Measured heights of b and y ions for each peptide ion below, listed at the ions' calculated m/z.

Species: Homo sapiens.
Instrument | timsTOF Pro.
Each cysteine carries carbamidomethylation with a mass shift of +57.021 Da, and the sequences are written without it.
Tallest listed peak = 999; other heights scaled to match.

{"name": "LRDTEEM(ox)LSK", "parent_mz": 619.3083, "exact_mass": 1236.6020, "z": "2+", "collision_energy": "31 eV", "data": [[234.145,999,"y2"],[486.267,601,"b4"],[494.264,548,"y4"],[615.310,729,"b5"],[744.352,856,"b6"],[853.397,233,"y7"],[891.388,789,"b7"],[968.424,834,"y8"],[1004.472,496,"b8"],[1091.504,278,"b9"]]}

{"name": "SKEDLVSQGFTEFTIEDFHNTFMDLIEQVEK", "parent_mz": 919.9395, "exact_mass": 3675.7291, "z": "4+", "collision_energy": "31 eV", "data": [[276.155,615,"y2"],[375.224,570,"y3"],[487.264,500,"y8^2+"],[503.282,346,"y4"],[552.784,589,"y9^2+"],[573.288,557,"b5"],[596.796,999,"b11^2+"],[632.325,487,"y5"],[661.317,448,"b12^2+"],[672.356,448,"b6"],[734.851,519,"b13^2+"],[745.409,833,"y6"],[785.375,596,"b14^2+"],[841.917,794,"b15^2+"],[858.493,570,"y7"],[875.927,525,"y14^2+"],[887.447,128,"b8"],[906.439,653,"b16^2+"],[933.441,352,"y15^2+"],[973.520,307,"y8"],[997.962,410,"y16^2+"],[1091.537,340,"b10"],[1105.028,288,"y18^2+"],[1106.016,500,"b19^2+"],[1213.561,340,"b21^2+"],[1243.083,442,"y20^2+"],[1251.629,352,"y10"],[1293.607,410,"y21^2+"],[1395.652,359,"y23^2+"],[1468.695,135,"b13"]]}

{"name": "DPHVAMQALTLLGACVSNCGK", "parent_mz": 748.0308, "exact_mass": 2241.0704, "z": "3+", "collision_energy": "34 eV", "data": [[350.146,529,"b3"],[412.673,588,"y7^2+"],[478.208,529,"y4"],[482.239,594,"b9^2+"],[520.251,620,"b5"],[532.763,999,"b10^2+"],[565.240,561,"y5"],[589.305,444,"b11^2+"],[640.310,627,"y12^2+"],[651.292,692,"b6"],[664.308,483,"y6"],[674.358,555,"b13^2+"],[779.350,496,"b7"],[824.339,418,"y7"],[839.426,790,"b16^2+"],[850.388,307,"b8"],[895.376,366,"y8"],[952.398,542,"y9"],[963.472,300,"b9"],[1064.029,183,"y20^2+"],[1064.519,189,"b10"],[1065.482,868,"y10"],[1177.603,457,"b11"],[1178.566,457,"y11"]]}

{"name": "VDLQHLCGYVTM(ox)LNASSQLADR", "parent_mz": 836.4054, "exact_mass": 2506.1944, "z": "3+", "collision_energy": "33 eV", "data": [[537.781,999,"y10^2+"],[661.822,648,"y12^2+"],[776.390,412,"y7"],[847.427,351,"y8"],[866.413,694,"b15^2+"],[866.419,923,"b7"],[909.929,701,"b16^2+"],[961.470,366,"y9"],[1086.504,259,"b9"],[1109.535,366,"b20^2+"],[1185.572,229,"b10"]]}

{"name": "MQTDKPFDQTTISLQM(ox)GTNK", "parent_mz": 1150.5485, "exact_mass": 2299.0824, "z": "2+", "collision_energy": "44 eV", "data": [[260.106,999,"b2"],[566.260,719,"y5"],[604.276,776,"b5"],[694.319,892,"y6"],[894.435,91,"y8"],[1091.483,264,"b9"],[1337.673,495,"y12"]]}

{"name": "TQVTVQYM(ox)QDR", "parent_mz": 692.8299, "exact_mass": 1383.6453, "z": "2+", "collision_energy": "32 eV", "data": [[230.114,999,"b2"],[290.146,335,"y2"],[329.182,412,"b3"],[418.204,327,"y3"],[430.230,182,"b4"],[529.298,306,"b5"],[565.240,143,"y4"],[657.357,109,"b6"],[728.303,143,"y5"],[820.420,148,"b7"],[856.362,519,"y6"],[955.430,162,"y7"],[1056.478,281,"y8"],[1155.546,70,"y9"]]}

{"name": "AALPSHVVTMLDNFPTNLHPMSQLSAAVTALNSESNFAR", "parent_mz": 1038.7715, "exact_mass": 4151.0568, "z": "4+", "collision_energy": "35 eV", "data": [[246.156,527,"y2"],[393.224,939,"y3"],[507.267,329,"y4"],[519.254,746,"y9^2+"],[594.299,258,"y5"],[605.297,599,"y11^2+"],[654.831,49,"y12^2+"],[676.378,395,"b7"],[690.349,653,"y13^2+"],[723.342,922,"y6"],[748.882,538,"b14^2+"],[797.408,511,"b15^2+"],[810.374,999,"y7"],[924.417,368,"y8"],[933.471,412,"y18^2+"],[961.496,401,"b18^2+"],[1037.501,318,"y9"],[1108.538,154,"y10"],[1120.618,379,"b11"],[1209.586,620,"y11"],[1308.654,49,"y12"],[1379.691,357,"y13"],[1496.757,192,"b14"]]}

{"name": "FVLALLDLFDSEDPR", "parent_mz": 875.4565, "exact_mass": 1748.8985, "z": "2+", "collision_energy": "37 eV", "data": [[431.265,247,"b4"],[544.349,308,"b5"],[718.300,715,"y6"],[865.369,752,"y7"],[1093.480,604,"y9"],[1206.564,999,"y10"],[1319.648,111,"y11"]]}

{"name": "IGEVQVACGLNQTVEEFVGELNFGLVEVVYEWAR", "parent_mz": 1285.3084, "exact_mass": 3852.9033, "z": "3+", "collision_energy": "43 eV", "data": [[246.156,885,"y2"],[432.235,347,"y3"],[561.278,371,"y4"],[626.351,257,"b6"],[697.388,239,"b7"],[724.341,515,"y5"],[823.410,263,"y6"],[922.478,778,"y7"],[990.515,999,"y17^2+"],[1051.521,251,"y8"],[1320.695,281,"y11"],[1614.787,604,"y28^2+"]]}

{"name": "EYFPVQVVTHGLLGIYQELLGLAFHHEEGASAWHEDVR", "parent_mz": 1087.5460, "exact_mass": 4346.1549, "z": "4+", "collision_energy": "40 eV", "data": [[274.187,999,"y2"],[293.113,422,"b2"],[328.162,798,"y5^2+"],[440.182,610,"b3"],[518.257,537,"y4"],[655.316,784,"y5"],[764.361,442,"b6"],[770.912,550,"b14^2+"],[827.454,784,"b15^2+"],[830.367,496,"y14^2+"],[841.395,523,"y6"],[863.430,670,"b7"],[903.901,442,"y15^2+"],[939.419,718,"y16^2+"],[962.498,309,"b8"],[973.015,315,"b17^2+"],[995.961,422,"y17^2+"],[1024.472,731,"y18^2+"],[1063.546,563,"b9"],[1081.014,537,"y19^2+"],[1094.078,744,"b19^2+"],[1127.523,590,"y10"],[1137.556,932,"y20^2+"],[1202.078,892,"y21^2+"],[1266.107,67,"y22^2+"],[1483.794,476,"b13"]]}

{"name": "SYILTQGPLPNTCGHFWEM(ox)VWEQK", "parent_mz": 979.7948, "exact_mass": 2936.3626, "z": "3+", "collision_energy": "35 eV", "data": [[251.103,999,"b2"],[364.187,401,"b3"],[404.214,477,"y3"],[477.271,261,"b4"],[578.318,433,"b5"],[689.362,630,"y5"],[706.377,585,"b6"],[763.398,407,"b7"],[836.397,344,"y6"],[973.535,267,"b9"],[1051.494,541,"b18^2+"],[1087.993,732,"y17^2+"],[1116.504,477,"y18^2+"],[1231.057,522,"y20^2+"],[1287.599,261,"y21^2+"]]}

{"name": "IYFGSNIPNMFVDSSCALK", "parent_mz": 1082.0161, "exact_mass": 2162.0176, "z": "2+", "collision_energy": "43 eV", "data": [[277.155,655,"b2"],[424.223,999,"b3"],[491.265,565,"y4"],[578.297,338,"y5"],[665.329,344,"y6"],[682.320,531,"b6"],[780.356,689,"y7"],[795.404,338,"b7"],[879.424,62,"y8"],[1006.499,69,"b9"],[1368.629,227,"y12"]]}

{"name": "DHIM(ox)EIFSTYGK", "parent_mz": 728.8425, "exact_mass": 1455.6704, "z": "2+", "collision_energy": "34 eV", "data": [[204.134,63,"y2"],[253.093,950,"b2"],[366.177,823,"b3"],[367.198,457,"y3"],[468.245,999,"y4"],[513.213,781,"b4"],[555.277,711,"y5"],[642.255,591,"b5"],[702.346,556,"y6"],[755.339,830,"b6"],[815.430,753,"y7"],[902.408,331,"b7"],[944.472,436,"y8"],[989.440,535,"b8"],[1090.487,310,"b9"],[1091.508,274,"y9"],[1204.592,253,"y10"]]}